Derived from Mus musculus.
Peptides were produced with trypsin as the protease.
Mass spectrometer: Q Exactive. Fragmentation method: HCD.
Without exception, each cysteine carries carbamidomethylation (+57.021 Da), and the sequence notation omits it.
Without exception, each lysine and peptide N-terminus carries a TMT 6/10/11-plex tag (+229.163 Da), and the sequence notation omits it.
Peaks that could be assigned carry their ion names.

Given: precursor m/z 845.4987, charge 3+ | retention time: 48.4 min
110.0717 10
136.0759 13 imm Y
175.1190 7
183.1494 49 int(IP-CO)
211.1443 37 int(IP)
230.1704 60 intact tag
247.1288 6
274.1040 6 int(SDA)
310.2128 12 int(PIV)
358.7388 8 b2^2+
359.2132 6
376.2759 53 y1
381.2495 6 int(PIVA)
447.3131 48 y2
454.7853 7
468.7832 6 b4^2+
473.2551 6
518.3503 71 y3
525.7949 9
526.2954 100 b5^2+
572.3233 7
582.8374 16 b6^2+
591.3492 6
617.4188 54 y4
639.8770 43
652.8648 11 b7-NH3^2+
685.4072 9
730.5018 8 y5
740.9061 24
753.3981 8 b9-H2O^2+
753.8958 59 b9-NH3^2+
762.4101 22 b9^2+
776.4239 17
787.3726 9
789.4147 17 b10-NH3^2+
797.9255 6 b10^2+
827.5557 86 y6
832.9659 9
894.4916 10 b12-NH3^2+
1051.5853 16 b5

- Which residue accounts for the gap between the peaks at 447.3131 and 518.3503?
  A gap of 71.0372 fits alanine (A), residue mass 71.0371.

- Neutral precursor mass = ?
  It comes to 2533.474 Da, via (m/z − 1.00728) × 3.

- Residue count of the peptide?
  Number of residues: 17.

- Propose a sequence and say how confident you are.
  {"KEGYDLR[+0.9840]SDAIPIVAAK": 0.90}

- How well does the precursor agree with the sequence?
  The error is +0.7 ppm relative to the theoretical m/z of 845.4981.